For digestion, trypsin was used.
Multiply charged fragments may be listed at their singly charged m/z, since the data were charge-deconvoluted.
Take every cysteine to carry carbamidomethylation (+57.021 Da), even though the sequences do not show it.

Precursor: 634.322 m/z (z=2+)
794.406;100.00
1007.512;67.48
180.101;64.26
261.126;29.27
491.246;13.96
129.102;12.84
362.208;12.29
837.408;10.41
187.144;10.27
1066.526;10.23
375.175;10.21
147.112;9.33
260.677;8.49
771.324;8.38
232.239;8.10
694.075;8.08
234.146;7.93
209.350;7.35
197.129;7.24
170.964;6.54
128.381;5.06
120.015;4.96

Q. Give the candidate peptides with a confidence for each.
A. LM[Oxidation]NVGFVESQK 99%

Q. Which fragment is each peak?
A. 129.10 y(1)-H2O, 147.11 y(1), 197.13 b(2)-CH4SO, 261.13 b(2), 362.21 y(3), 375.18 b(3), 491.25 y(4), 794.41 y(7), 1007.51 y(9)

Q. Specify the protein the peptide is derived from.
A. Beta-1,4-N-acetylgalactosaminyltransferase (LOC113499674, A0A7E5W5S6, Trichoplusia ni), residues 251 to 261; the same sequence is also encoded elsewhere (other genes: 1).

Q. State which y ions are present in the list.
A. y1, y3, y4, y7 and y9.